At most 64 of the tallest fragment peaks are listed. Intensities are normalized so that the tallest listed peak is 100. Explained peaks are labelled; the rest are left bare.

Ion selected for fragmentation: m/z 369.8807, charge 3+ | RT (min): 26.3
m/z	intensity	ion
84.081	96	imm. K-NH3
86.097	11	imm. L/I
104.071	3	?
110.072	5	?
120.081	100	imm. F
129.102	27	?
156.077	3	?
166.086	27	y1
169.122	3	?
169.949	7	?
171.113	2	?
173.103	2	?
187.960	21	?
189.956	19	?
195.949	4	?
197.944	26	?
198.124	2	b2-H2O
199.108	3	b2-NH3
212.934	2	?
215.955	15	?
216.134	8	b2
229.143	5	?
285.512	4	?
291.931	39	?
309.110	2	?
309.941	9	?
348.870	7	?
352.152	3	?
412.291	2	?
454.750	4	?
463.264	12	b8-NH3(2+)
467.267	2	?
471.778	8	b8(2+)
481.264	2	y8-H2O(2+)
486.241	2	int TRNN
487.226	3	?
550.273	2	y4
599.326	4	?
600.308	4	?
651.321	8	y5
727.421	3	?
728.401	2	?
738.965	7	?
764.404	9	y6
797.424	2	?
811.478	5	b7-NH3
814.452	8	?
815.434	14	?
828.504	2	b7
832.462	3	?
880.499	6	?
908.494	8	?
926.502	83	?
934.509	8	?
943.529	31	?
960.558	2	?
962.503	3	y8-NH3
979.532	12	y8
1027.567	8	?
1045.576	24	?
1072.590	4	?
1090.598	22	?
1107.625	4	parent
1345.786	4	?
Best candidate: KSKLTRNNF
Probability correct: 0.99
Elemental formula: C48H82N16O14
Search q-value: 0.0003
Source protein: Non-selective voltage-gated ion channel VDAC2 (VDAC2, P45880)
Residues: 172-180
Observed mass: 1106.620 Da
Residues whose order the peaks leave open: R6-N7

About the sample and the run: The study covers Homo sapiens and Human immunodeficiency virus 1. Recorded for this sample: strain: CD4.221-C*12:02; material: B lymphoblastoid cells; treatment: HIV-1 NL4-3 PolV472A infection; genotype: virus Pol V472A mutant; time: 3 days post infection; extract: HLA class I peptides (W6/32 immunoprecipitation); fraction: even fraction pool. Sample preparation did not include digestion with a protease. The mass spectrometer used for acquisition was Q Exactive HF.